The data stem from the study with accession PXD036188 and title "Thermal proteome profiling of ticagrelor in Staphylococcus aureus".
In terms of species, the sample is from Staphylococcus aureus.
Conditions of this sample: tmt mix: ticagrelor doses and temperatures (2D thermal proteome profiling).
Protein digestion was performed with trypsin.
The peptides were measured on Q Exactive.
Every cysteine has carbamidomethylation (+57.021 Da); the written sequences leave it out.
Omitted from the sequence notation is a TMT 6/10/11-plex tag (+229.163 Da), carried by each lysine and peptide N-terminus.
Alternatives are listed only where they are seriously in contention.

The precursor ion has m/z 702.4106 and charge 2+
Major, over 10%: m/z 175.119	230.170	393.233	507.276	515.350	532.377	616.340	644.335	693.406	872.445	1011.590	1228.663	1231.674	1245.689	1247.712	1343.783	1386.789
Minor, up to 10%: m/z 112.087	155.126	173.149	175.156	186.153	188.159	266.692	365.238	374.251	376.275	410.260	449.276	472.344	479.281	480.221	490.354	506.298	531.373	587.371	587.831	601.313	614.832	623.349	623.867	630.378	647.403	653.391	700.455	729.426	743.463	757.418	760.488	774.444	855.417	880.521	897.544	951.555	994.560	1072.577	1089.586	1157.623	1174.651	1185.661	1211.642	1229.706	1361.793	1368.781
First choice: YNHLDKR
Confidence: high
Other contenders: none
Elemental formula: C57[13C]8H104N16[15N]2O16
Matched intensity: 60%
Bonds covered: 6 of 6
Organism: Staphylococcus aureus
Order not fixed by the main ion series: none
Fragment matches: 175.12 is y1, 532.38 is y2, 647.40 is y3, 760.49 is y4, 897.54 is y5, 449.28 is y5++, 1011.59 is y6, 506.30 is y6++, 393.23 is b1, 507.28 is b2, 644.34 is b3, 757.42 is b4, 872.45 is b5, 1229.71 is b6, 515.35 is y2-NH3, 630.38 is y3-NH3, 743.46 is y4-NH3, 880.52 is y5-NH3, 994.56 is y6-NH3, 855.42 is b5-NH3, 365.24 is a1, 479.28 is a2, 616.34 is a3, 729.43 is a4, 693.41 is p-H2O++, 480.22 is internal NHLD, 112.09 is Imm-R-NH3, 230.17 is tag ion